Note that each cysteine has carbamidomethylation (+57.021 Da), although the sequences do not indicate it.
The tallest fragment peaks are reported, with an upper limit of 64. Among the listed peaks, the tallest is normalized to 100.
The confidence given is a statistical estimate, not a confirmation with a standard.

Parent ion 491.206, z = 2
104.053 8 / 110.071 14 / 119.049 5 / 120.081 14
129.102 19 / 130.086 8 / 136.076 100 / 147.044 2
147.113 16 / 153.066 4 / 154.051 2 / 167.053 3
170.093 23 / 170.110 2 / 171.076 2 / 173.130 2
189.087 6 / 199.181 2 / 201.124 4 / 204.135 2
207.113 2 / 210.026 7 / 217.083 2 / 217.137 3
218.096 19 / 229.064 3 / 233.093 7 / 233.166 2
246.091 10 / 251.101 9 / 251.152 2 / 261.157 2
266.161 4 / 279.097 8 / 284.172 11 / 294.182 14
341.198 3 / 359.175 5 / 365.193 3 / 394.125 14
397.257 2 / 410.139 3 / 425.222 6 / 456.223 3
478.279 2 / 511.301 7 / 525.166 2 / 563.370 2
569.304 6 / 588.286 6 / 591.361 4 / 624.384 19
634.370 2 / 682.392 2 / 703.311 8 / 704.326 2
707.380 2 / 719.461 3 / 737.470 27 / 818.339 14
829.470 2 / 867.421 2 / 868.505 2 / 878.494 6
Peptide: YDDYMFK (0.99)
Intensity explained: 50%; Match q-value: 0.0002; Residues the ladder does not order: none
Matched peaks: imm. Y at 136.076, y1-18 at 129.102, y1 at 147.113, y6 at 818.339, imm. F at 120.081, b3 at 394.125, y2 at 294.182, a2 at 251.101, y1-17 at 130.086, imm. M at 104.053, y5 at 703.311, b2 at 279.097, y3 at 425.222, y4 at 588.286, internal-DYM at 410.139, internal-DDYM at 525.166
Probable second peptide in the scan: NMLLNLHK, 2+, precursor 491.78. Ions: b2 at 246.091, y2 at 284.172, b3 at 359.175, y3 at 397.257, y4 at 511.301, y5 at 624.384, y6 at 737.470, y7 at 868.505

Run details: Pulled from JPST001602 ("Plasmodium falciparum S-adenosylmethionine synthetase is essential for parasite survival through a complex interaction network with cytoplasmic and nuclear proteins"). Biotin labelling (50 µM); streptavidin bead enrichment; SP3 tryptic digestion; nanoLC on HSS-T3 C18 with a 40-min gradient; Orbitrap Exploris 480 positive-mode DDA Top10; label-free quantification in MaxQuant; three technical replicates. Sample details: organism: Plasmodium falciparum; strain: NF54; extract: streptavidin pull-down of biotinylated proteins; method: nanoLC-MS/MS Orbitrap Exploris 480 DDA positive mode. The proteins had been digested by trypsin. Acquired with HCD fragmentation.